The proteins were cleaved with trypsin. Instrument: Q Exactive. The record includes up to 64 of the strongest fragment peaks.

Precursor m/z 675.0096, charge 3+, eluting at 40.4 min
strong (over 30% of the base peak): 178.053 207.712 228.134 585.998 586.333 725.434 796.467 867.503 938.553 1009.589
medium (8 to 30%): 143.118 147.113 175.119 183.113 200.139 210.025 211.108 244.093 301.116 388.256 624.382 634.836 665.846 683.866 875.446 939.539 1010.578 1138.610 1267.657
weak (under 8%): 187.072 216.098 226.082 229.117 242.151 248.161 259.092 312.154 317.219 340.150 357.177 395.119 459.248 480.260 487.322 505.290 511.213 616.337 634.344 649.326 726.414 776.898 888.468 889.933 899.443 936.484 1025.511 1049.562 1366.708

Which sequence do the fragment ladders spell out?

Precursor neutral mass is 2022.007 Da (m/z 675.0096, charge state 3+).

Series: y; read from: C-terminus; start: water plus a proton (19.018):
y1 147.113: +128.095 = K
y3 317.219: +170.106 = a gap, perhaps A + V, or G + L/I
y4 388.256: +71.037 = A
y5 487.322: +99.066 = V
y6 624.382: +137.060 = H
y7 725.434: +101.052 = T
y8 796.467: +71.033 = A
y9 867.503: +71.036 = A
y10 938.553: +71.050 = A
y11 1009.589: +71.036 = A
y13 1267.657: +258.068 = tentatively E + E
y14 1366.708: +99.051 = V
From the final y ion to the full peptide (MH+): 656.31 = a gap, left open

Starting from a proton (1.007), the b series reads from the N-terminus:
b2 228.134: +227.127 = a gap, perhaps A + R, or L/I + N, or Q + V
b3 357.177: +129.043 = E

The complement of y 1366.708 lies 300.14 from b 357.177: a gap, perhaps H + Y, or N + W

Reading, N- to C-terminus: [227.127 Da]E[300.14 Da]V[258.068 Da]AAAATHVA[170.106 Da]K (unresolved stretches are given as masses).

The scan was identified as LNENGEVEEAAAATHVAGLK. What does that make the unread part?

227.127 Da is LN, whose residues add up to 227.127.
300.14 Da is NGE, whose residues add up to 300.107.
258.068 Da is EE, whose residues add up to 258.085.
170.106 Da is GL, whose residues add up to 170.106.
The peptide's calculated mass is 2022.002 Da.

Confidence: 0.99
Explained peaks: 228.134 b2, 867.503 y9, 938.553 y10, 796.467 y8, 1009.589 y11, 725.434 y7, 211.108 b2-NH3, 1267.657 y13, 1138.610 y12, 624.382 y6, 388.256 y4, 244.093 NE internal, 683.866 y14++, 147.113 y1, 301.116 ENG internal, 200.139 a2, 487.322 y5, 889.933 y18-NH3++, 317.219 y3, 776.898 y16++, 187.072 GE internal, 357.177 b3, 226.082 NE-H2O internal, 229.117 EV internal, 505.290 y11++, 1366.708 y14, 634.344 y13++, 511.213 b5-NH3, 259.092 EE internal, 242.151 AGL internal, 340.150 b3-NH3, 216.098 NE-CO internal